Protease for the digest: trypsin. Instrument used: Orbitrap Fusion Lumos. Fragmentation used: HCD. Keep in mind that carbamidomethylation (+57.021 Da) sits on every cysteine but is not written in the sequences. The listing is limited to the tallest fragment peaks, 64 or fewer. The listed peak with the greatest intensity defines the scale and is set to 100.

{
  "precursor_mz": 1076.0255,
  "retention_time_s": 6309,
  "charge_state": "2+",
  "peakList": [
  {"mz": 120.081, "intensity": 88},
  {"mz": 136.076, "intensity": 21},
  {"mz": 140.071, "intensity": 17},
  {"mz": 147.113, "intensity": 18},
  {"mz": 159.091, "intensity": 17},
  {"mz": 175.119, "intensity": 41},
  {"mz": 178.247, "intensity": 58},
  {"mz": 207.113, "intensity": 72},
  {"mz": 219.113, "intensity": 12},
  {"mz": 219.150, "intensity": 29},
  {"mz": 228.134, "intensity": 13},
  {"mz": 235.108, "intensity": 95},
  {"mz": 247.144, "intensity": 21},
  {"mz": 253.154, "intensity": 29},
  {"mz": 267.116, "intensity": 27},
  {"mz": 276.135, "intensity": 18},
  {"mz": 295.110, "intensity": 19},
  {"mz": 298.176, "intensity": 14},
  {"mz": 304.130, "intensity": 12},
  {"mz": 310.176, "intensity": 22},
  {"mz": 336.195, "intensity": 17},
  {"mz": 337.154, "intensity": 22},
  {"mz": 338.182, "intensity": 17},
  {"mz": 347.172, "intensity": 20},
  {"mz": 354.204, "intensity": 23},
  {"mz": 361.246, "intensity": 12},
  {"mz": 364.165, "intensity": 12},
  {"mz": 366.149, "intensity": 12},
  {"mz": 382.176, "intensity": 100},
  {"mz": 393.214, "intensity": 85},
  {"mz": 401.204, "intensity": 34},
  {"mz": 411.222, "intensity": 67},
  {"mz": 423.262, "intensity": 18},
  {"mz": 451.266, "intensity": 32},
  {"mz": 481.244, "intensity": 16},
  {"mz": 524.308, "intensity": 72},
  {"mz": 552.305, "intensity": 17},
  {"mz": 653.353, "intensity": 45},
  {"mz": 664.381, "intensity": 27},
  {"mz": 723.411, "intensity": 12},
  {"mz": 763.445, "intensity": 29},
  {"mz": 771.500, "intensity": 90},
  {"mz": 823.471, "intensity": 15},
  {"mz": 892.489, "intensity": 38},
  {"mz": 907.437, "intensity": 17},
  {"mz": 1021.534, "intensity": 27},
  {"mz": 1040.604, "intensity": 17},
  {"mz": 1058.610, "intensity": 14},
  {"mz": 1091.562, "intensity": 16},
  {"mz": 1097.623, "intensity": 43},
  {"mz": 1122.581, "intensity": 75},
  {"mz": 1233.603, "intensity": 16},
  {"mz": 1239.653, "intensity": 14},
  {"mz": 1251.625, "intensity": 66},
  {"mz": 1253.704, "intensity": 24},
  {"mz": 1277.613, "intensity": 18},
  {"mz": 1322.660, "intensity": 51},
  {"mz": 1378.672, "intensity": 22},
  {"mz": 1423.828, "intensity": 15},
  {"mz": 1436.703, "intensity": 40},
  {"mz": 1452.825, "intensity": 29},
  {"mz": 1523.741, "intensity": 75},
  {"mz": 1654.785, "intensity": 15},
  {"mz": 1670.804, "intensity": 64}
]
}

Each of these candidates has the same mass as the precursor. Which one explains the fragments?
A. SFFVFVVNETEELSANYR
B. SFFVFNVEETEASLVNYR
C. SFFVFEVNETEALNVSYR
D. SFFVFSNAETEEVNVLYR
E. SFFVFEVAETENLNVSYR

Selected: D, SFFVFSNAETEEVNVLYR.

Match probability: 0.99
Matched peaks:
F immonium	120.081
Y immonium	136.076
y1	175.119
a2	207.113
int FV-CO	219.150
b2	235.108
int FV	247.144
y2	338.182
b3-H2O	364.165
b3	382.176
y3	451.266
b4	481.244
y5	664.381
y6	763.445
y7	892.489
y8	1021.534
y9	1122.581
y10-H2O	1233.603
y10	1251.625
y11	1322.660
y12	1436.703
y13	1523.741
y14	1670.804